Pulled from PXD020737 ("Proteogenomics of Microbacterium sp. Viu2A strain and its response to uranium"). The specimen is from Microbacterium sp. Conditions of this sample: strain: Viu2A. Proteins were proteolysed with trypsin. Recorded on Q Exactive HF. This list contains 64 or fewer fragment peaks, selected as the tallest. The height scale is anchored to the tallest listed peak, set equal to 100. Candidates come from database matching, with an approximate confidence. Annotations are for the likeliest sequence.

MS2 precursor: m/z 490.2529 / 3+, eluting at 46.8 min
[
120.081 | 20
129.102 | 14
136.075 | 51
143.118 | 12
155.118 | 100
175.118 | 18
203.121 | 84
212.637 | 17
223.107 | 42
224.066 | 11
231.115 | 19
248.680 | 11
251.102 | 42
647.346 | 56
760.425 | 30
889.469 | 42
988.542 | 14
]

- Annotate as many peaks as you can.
  203.121 is a2, 647.346 is y6, 136.075 is imm(Y), 251.102 is SY internal, 223.107 is y4-NH3^2, 889.469 is y8, 760.425 is y7, 231.115 is b2, 175.118 is y1, 988.542 is y9

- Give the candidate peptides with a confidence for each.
  VMSYVELGKTEGR (confidence 99%)

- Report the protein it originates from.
  Betaine-aldehyde dehydrogenase (RSA3_09685, A0A147F7A5, Microbacterium testaceum), residues 349 to 361; the same sequence is also encoded elsewhere (other genes: 2).

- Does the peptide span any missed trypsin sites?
  1; cleavage was missed after K9.

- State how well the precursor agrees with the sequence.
  Theory gives m/z 490.2537; the error is then -1.6 ppm.